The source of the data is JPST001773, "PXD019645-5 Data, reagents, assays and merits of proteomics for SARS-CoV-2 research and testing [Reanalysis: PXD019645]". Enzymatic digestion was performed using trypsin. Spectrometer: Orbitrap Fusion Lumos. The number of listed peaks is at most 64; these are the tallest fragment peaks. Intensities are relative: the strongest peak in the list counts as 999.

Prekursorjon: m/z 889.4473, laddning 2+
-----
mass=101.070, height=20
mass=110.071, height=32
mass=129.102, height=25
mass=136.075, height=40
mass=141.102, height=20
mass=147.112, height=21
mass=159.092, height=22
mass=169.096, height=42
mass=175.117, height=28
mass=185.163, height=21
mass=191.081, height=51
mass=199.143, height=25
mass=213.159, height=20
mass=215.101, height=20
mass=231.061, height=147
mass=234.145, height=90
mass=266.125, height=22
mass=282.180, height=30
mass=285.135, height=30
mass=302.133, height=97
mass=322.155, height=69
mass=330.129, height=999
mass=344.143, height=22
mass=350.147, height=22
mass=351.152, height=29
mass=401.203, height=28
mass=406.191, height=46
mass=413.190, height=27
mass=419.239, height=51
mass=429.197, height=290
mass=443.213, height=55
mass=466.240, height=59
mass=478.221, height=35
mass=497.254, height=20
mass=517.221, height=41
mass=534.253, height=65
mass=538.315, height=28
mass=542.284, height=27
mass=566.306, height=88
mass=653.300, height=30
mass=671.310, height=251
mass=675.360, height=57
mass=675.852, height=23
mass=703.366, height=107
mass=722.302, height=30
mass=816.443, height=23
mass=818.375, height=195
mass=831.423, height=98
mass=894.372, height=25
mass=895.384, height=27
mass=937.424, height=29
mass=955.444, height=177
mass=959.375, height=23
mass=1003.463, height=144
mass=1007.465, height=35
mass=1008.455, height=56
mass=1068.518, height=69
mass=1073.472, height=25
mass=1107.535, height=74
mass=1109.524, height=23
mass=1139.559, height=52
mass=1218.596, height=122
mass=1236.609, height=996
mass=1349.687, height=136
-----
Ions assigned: 101.07 -> imm Q, 110.07 -> imm H, 129.10 -> y1-18, 141.10 -> int. PA-28, 147.11 -> y1, 169.10 -> int. PA, 185.16 -> int. VL-28, 199.14 -> int. VV, 213.16 -> int. VL, 215.10 -> int. DV, 231.06 -> b2, 234.15 -> y2, 266.13 -> int. HQ, 282.18 -> int. LPA, 285.14 -> int. HF, 302.13 -> a3, 330.13 -> b3, 401.20 -> a4, 406.19 -> y4, 413.19 -> int. FHQ, 419.24 -> int. PALH, 429.20 -> b4, 478.22 -> y8^2, 517.22 -> y5-17, 534.25 -> y5, 542.28 -> b5, 566.31 -> int. PALHF, 653.30 -> y6-18, 671.31 -> y6, 675.36 -> y12^2, 703.37 -> int. PALHFH, 818.38 -> y7, 937.42 -> y8-18, 955.44 -> y8, 1068.52 -> y9, 1139.56 -> y10, 1218.60 -> y11-18, 1236.61 -> y11, 1349.69 -> y12
Possible peptides:
  DDVVLPALHFHQGDSK [almost certain, 99%]
PTMs: none
Monoisotopic mass: 1776.8795 Da
Error: +0.3 ppm
Matched intensity: 81%
Bond coverage: 13 of 15
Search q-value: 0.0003
Measured neutral mass: 1776.880 Da
Order not fixed by the main ion series: G13-D14